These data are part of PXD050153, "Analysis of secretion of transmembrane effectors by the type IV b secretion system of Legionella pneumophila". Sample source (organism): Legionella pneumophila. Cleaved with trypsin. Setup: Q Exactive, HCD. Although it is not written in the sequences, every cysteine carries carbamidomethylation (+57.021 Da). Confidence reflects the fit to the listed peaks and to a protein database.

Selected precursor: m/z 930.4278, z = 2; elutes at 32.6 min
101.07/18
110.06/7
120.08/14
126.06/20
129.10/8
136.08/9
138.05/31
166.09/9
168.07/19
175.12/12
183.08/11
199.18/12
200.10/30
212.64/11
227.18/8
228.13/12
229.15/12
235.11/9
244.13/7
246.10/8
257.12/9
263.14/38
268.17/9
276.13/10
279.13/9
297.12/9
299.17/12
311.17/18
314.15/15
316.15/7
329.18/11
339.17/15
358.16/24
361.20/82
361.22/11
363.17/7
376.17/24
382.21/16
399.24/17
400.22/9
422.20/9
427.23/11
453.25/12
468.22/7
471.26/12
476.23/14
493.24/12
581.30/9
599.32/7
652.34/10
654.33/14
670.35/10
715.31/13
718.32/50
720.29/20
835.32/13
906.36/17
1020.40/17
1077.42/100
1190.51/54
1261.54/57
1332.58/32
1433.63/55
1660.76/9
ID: AQGGITAALGNADEDDWR
Assignment confidence: 99%
Modifications: none
Mass error: -1.9 ppm
Intensity explained: 56%
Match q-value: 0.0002
Taxon: Legionella pneumophila
Neutral mass: 1858.841 Da
Residues whose order the peaks leave open: A1-Q2, E14-D15
Ion assignments:
| m/z | ion |
|---|---|
| 101.07 | Q immonium |
| 175.12 | y1 |
| 183.08 | b2-17 |
| 200.10 | b2 |
| 228.13 | GGI internal |
| 244.13 | TAA internal |
| 257.12 | b3 |
| 297.12 | b4-17 |
| 314.15 | b4 |
| 329.18 | GGIT internal |
| 361.20 | y2 |
| 399.24 | a5 |
| 427.23 | b5 |
| 476.23 | y3 |
| 581.30 | b7-18 |
| 599.32 | b7 |
| 652.34 | b8-18 |
| 670.35 | b8 |
| 720.29 | y5 |
| 835.32 | y6 |
| 906.36 | y7 |
| 1020.40 | y8 |
| 1077.42 | y9 |
| 1190.51 | y10 |
| 1261.54 | y11 |
| 1332.58 | y12 |
| 1433.63 | y13 |
| 1660.76 | y16 |